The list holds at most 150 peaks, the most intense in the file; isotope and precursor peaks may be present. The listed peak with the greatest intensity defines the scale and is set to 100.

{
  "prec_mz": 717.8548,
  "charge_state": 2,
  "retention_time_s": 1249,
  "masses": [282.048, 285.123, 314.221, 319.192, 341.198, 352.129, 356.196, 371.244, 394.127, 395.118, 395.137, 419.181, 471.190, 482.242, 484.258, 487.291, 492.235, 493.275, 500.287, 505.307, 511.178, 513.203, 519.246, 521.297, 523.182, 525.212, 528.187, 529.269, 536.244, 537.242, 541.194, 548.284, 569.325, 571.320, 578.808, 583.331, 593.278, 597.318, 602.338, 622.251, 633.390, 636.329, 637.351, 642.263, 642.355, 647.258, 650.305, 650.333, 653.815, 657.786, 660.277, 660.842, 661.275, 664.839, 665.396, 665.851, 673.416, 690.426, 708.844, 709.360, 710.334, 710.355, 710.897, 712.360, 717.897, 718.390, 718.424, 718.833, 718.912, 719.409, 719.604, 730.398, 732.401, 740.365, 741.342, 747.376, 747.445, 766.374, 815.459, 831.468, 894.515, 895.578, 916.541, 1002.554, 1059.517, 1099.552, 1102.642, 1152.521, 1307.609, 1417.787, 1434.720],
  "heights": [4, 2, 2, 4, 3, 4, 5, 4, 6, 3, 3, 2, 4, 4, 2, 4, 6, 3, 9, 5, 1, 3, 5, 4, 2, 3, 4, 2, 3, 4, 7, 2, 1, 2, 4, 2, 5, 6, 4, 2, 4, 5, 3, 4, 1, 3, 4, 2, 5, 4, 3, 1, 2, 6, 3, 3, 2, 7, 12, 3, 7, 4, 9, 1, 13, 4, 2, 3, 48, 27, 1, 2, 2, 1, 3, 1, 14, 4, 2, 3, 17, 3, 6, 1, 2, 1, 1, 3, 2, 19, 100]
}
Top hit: YDDFFGGKKETK (0.99)
Mods: none
Intensity explained: 19%
Cleavages seen: 8 of 11
Residues whose order the peaks leave open: K9-K12
Ion assignments: y8 (894.515), y7 (747.445), prec-18^2+ (708.844), b4 (541.194), y6 (690.426), b3 (394.127), y4 (505.307), y11^2+ (636.329), y9^2+ (521.297), y4-18 (487.291), y5 (633.390), GGKK internal (371.244), y10^2+ (578.808), a4 (513.203), b4-18 (523.182), y7-17 (730.398), GKK internal (314.221)

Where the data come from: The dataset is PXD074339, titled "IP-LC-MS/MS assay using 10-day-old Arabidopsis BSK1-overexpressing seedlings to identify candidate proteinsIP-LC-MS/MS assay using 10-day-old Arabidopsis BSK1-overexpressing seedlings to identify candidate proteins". The sample originates from Arabidopsis thaliana. Proteins were cut into peptides with trypsin. Instrument: timsTOF Pro; fragmentation: CID.